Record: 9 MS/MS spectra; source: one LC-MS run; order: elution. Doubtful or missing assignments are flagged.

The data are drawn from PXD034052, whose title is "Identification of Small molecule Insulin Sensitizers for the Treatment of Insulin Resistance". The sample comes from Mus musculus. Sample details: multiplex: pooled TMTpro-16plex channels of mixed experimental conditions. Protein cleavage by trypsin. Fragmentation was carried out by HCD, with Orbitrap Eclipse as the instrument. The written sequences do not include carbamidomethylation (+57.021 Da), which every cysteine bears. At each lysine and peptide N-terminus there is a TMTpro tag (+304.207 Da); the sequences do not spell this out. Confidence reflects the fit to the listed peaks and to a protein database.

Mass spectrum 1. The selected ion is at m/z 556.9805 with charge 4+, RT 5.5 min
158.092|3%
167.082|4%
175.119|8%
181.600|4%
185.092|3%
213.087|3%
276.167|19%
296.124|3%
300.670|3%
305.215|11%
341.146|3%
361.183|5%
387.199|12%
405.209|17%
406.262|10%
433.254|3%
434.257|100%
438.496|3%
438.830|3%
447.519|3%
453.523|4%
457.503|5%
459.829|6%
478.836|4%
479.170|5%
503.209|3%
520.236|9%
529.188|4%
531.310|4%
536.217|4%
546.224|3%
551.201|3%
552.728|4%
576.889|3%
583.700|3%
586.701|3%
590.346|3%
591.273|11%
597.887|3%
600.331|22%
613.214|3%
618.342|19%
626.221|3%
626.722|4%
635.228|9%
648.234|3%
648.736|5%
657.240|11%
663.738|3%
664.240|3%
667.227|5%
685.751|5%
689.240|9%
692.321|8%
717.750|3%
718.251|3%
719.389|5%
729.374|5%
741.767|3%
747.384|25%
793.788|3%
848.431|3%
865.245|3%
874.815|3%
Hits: no peptide assigned

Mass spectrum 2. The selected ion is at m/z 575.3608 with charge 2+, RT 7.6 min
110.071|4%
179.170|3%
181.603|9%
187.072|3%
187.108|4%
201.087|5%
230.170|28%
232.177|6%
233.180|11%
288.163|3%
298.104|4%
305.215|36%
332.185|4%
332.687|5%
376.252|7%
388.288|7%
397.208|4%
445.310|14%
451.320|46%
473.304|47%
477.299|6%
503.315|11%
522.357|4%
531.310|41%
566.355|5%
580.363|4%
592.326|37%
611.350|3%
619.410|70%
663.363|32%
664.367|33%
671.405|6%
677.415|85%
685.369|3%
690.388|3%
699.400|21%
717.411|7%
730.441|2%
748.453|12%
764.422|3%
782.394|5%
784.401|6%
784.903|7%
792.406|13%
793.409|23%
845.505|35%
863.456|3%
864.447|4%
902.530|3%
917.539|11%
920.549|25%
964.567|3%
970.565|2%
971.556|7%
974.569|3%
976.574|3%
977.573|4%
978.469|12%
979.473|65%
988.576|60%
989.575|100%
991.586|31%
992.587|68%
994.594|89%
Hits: not identified

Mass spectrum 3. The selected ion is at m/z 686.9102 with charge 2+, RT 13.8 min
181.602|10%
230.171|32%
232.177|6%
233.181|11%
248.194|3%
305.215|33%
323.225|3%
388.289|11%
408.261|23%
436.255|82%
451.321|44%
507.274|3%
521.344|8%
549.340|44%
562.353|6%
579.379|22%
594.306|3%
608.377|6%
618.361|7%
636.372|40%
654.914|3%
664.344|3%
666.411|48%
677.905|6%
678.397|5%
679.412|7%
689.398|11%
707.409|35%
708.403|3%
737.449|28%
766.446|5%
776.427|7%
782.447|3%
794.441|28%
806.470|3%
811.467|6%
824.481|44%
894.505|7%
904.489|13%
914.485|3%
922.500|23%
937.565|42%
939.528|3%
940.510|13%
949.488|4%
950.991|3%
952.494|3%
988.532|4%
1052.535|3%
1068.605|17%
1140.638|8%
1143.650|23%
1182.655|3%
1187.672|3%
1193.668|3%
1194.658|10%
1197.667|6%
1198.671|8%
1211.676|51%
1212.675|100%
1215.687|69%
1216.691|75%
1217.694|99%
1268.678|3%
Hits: not identified

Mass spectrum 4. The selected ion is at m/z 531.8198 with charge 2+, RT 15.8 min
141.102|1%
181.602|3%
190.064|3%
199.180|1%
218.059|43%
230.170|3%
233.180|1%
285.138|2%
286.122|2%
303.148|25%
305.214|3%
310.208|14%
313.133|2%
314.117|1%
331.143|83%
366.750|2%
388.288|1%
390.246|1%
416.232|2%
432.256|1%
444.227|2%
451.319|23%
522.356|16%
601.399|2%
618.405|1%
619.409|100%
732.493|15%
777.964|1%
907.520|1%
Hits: unassigned

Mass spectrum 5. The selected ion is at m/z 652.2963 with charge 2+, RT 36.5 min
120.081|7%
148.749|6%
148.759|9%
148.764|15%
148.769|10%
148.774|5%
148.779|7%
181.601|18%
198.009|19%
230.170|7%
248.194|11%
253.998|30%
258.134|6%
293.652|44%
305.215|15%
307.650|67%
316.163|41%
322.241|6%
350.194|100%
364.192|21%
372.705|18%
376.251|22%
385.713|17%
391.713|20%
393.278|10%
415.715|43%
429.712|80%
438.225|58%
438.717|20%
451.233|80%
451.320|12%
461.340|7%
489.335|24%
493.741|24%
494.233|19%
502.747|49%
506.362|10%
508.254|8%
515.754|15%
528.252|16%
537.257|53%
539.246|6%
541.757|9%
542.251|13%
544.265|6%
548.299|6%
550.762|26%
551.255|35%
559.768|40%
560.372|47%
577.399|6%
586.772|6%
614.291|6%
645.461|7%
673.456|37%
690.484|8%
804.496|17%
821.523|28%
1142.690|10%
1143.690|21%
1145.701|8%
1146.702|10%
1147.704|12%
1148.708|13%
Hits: no confident match

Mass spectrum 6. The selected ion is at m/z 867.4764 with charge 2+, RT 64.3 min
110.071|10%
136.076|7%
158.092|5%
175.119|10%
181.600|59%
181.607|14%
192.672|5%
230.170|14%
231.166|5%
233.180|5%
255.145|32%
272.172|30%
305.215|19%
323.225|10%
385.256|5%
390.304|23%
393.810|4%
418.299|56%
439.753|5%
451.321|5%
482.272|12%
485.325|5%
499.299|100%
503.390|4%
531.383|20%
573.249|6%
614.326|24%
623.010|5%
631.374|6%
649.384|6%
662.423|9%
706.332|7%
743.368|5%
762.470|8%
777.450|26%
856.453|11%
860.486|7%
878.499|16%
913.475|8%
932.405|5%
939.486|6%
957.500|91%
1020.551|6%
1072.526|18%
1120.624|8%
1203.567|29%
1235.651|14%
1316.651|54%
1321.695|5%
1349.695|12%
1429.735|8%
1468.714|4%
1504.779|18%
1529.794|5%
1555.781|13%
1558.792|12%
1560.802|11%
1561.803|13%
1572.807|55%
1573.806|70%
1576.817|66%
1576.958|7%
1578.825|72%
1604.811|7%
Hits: no peptide assigned

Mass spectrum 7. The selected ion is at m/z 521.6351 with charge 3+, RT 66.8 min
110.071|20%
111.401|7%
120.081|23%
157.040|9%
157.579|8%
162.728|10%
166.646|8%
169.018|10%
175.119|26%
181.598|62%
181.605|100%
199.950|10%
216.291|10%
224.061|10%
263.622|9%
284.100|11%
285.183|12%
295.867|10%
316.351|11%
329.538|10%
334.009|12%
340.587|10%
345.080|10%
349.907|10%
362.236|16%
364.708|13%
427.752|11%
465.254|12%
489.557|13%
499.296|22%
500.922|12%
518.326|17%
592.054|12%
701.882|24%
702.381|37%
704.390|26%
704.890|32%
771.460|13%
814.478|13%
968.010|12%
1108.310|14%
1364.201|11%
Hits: unassigned

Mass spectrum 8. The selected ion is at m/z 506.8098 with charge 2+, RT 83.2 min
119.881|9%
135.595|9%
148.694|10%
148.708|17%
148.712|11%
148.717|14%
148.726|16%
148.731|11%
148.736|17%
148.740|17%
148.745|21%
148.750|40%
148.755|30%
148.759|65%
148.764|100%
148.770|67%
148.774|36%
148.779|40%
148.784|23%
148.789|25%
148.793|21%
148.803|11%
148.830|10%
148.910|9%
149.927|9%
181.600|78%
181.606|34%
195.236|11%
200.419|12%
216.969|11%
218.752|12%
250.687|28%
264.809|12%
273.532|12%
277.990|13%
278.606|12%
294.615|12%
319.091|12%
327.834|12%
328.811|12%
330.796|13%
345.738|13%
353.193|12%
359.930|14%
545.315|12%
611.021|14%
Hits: not identified

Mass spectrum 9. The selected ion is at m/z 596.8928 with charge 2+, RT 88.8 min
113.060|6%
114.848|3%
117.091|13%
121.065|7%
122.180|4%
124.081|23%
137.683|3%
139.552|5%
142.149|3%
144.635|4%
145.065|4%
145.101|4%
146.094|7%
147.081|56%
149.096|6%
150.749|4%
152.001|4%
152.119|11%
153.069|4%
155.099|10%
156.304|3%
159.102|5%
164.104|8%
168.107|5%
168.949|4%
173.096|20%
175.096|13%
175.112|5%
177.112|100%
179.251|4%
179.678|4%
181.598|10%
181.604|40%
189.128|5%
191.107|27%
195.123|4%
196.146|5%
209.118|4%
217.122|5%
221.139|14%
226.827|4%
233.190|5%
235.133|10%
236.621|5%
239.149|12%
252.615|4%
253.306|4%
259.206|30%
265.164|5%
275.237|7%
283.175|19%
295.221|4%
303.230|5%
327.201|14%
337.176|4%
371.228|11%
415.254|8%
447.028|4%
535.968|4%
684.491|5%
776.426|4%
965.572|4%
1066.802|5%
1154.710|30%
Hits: unidentified